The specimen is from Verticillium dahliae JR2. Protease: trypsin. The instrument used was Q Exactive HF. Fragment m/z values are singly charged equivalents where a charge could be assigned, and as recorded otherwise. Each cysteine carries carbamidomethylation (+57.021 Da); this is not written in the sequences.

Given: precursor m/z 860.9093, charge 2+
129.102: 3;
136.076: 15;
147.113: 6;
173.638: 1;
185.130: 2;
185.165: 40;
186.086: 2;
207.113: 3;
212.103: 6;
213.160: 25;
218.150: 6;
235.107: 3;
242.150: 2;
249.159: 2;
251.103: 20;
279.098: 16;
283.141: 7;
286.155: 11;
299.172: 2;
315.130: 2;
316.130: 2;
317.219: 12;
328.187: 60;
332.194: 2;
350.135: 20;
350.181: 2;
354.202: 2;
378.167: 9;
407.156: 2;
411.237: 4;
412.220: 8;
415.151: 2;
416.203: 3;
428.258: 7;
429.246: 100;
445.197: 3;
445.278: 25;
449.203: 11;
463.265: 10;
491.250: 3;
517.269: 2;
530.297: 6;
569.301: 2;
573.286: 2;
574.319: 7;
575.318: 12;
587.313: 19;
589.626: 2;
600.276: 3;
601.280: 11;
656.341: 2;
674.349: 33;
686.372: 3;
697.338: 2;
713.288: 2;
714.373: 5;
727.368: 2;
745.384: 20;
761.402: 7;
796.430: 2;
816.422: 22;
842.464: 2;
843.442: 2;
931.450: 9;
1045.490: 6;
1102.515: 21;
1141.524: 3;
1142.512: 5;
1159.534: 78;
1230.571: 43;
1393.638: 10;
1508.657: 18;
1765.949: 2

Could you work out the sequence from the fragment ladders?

From precursor m/z 860.9093 and charge 2+, the neutral mass comes to 1719.804 Da.

y-ion series, C-terminus onward, starting at 19.018 (water plus a proton):
y1 147.113: +128.095 = K
y2 218.150: +71.037 = A
y3 332.194: +114.044 = N
y4 429.246: +97.052 = P
y5 530.297: +101.051 = T
y6 587.313: +57.016 = G
y7 674.349: +87.036 = S
y8 745.384: +71.035 = A
y9 816.422: +71.038 = A
y10 931.450: +115.028 = D
y11 1045.490: +114.040 = N
y12 1102.515: +57.025 = G
y13 1159.534: +57.019 = G
y14 1230.571: +71.037 = A
y15 1393.638: +163.067 = Y
y16 1508.657: +115.019 = D
From the last y ion to the whole peptide (MH+): 212.15 = possibly L/I + V

Here is the b series, read from the N-terminus and starting from a proton (1.007):
b2 213.160: +212.153 = possibly L/I + V
b3 328.187: +115.027 = D
b4 491.250: +163.063 = Y

Partial sequence: [gap 212.153]DYAGGNDAASGTPNAK.

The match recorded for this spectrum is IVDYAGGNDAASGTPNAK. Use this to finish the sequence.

IV accounts for the 212.153 gap (calc. 212.152).
Whole peptide: calculated 1719.806 Da, measured 1719.804.

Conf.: near certain, 99%
Fragment assignments: 129.102 is y1-H2O, 136.076 is imm Y, 147.113 is y1, 185.165 is a2, 186.086 is internal NA, 207.113 is internal YA-CO, 212.103 is internal PN, 213.160 is b2, 218.150 is y2, 235.107 is internal YA, 251.103 is internal DY-CO, 279.098 is internal DY, 283.141 is internal PNA, 328.187 is b3, 332.194 is y3, 350.135 is internal DYA, 378.167 is internal VDY, 407.156 is internal DYAG, 411.237 is y4-H2O, 412.220 is y4-NH3, 429.246 is y4, 449.203 is internal VDYA, 491.250 is b4, 530.297 is y5, 569.301 is y6-H2O, 587.313 is y6, 656.341 is y7-H2O, 674.349 is y7, 727.368 is y8-H2O, 745.384 is y8, 816.422 is y9, 931.450 is y10, 1045.490 is y11, 1102.515 is y12, 1141.524 is y13-H2O, 1142.512 is y13-NH3, 1159.534 is y13, 1230.571 is y14, 1393.638 is y15, 1508.657 is y16